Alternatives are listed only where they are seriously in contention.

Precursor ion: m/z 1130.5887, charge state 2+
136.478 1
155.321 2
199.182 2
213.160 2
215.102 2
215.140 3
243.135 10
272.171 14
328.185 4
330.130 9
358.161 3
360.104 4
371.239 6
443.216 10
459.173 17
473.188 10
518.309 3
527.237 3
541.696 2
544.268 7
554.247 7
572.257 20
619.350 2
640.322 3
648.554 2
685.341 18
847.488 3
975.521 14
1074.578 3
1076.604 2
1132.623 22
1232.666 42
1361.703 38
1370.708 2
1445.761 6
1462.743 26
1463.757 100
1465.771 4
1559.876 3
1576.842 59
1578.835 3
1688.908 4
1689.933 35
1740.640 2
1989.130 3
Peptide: IEDDVLITETGVENLTFVPR, high
Modified residues: none | Molecular formula: C100H162N24O35 | Mass error: -0.3 ppm | Explained intensity: 49% | Backbone bonds with an ion: 14 of 19 | Protein match: Xaa-Pro dipeptidase (LOC113496035, A0A7E5VRI6) | Taxon: Trichoplusia ni
Fragment annotation: int(VL) (213.160) | int(DV) (215.102) | a2 (215.140) | b2 (243.135) | y2 (272.171) | int(DVL) (328.185) | int(DDV) (330.130) | b3 (358.161) | int(EDD) (360.104) | y3 (371.239) | int(EDDV) (459.173) | b4 (473.188) | y4 (518.309) | b5-H2O (554.247) | b5 (572.257) | y5 (619.350) | b6 (685.341) | y8 (975.521) | y9 (1074.578) | y11 (1232.666) | y12 (1361.703) | y13 (1462.743) | y15 (1688.908)

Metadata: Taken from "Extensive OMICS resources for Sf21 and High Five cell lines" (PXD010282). Species in the dataset: Spodoptera frugiperda and Trichoplusia ni. Recorded for this sample: strain: High Five; material: cells; extract: tryptic peptides, high pH reversed-phase prefractionated; method: MaxQuant Andromeda peak list, HCD FTMS. The peptides come from proteins digested with trypsin. Fragment peaks have been charge-reduced to 1+ wherever their charge could be determined.